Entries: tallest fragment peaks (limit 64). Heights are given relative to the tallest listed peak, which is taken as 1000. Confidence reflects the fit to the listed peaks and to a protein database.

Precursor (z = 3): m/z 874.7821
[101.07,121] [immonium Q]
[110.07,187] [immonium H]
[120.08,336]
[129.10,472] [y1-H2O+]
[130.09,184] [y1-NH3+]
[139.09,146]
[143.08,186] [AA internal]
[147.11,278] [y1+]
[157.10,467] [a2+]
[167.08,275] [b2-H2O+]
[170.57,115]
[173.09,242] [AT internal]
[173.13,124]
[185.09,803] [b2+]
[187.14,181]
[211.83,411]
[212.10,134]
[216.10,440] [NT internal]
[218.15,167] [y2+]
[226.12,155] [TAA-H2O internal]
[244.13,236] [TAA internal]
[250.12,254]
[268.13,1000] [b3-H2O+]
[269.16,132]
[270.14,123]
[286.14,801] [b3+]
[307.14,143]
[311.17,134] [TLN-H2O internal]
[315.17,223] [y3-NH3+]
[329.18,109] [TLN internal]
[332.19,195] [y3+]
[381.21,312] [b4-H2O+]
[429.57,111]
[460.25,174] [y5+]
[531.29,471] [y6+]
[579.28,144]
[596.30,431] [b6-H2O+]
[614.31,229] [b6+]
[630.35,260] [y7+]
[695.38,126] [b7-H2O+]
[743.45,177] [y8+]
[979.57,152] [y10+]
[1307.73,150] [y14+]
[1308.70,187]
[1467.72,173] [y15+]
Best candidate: (ac)-AATLNTVTAAAQC(cam)GGDVHVLVAGANAK
Probability correct: 0.90
Alternatives: none in contention
Chemical formula: C110H184N34O38S
Monoisotopic mass: 2621.3231 Da
Precursor mass error: +0.5 ppm
Explained intensity: 79%
Backbone bonds with an ion: 13 of 26
Protein match: Electron transfer flavoprotein subunit alpha (fixB, Q0KDF9)
Residues: 16-42
Organism: Cupriavidus necator
Observed mass: 2621.324 Da

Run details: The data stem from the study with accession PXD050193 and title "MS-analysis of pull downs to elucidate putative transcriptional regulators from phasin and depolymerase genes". Species sampled: Cupriavidus necator H16. Biotinylated promoter DNA on streptavidin magnetic beads pulled down proteins from French-press lysates. Eluates were separated by SDS-PAGE, then in-gel reduced, alkylated and trypsin-digested, and desalted on C18 StageTips. Analysis used a 50 cm C18 nanoLC column on a Q Exactive HF, DDA top10 HCD. The digesting enzyme was trypsin. Tandem mass spectra were obtained on Q Exactive HF. Multiply charged fragments may be listed at their singly charged m/z, since the data were charge-deconvoluted.